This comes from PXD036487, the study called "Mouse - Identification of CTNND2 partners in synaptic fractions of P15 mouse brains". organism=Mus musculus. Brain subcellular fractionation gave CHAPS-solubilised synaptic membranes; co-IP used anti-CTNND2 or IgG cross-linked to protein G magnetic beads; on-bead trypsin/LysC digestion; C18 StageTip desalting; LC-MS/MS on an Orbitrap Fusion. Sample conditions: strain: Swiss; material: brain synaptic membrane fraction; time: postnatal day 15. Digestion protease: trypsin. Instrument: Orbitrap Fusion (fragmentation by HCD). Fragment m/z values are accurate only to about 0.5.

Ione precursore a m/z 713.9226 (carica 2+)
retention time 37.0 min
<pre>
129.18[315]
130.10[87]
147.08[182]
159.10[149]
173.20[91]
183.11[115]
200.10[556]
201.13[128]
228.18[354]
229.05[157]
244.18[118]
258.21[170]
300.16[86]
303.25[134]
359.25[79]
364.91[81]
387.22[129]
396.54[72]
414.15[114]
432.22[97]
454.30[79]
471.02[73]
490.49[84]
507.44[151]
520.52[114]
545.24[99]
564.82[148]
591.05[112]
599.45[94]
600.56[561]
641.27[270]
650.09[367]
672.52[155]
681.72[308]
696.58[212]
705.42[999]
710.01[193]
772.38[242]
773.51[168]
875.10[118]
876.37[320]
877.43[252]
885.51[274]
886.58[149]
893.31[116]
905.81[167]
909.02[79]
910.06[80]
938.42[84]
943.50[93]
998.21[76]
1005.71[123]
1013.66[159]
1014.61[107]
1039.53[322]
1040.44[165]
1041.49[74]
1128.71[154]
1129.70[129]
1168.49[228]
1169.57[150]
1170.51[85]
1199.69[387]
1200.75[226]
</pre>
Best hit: NIADKINLIERK 0.99
Monoisotopic mass: 1425.8304 Da
Precursor mass error: +0.2 ppm
Cleavages seen: 9 of 11
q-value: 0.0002
Species: Mus musculus
Marked peaks: 129.18 [y1-H2O]; 147.08 [y1]; 200.10 [a2]; 228.18 [b2]; 303.25 [y2]; 414.15 [b4]; 432.22 [y3]; 507.44 [y8++]; 545.24 [y4]; 564.82 [y9++]; 600.56 [y10++]; 772.38 [y6]; 885.51 [y7]; 886.58 [y7 isotope]; 1013.66 [y8]; 1014.61 [y8 isotope]; 1128.71 [y9]; 1129.70 [y9 isotope]; 1199.69 [y10]; 1200.75 [y10 isotope]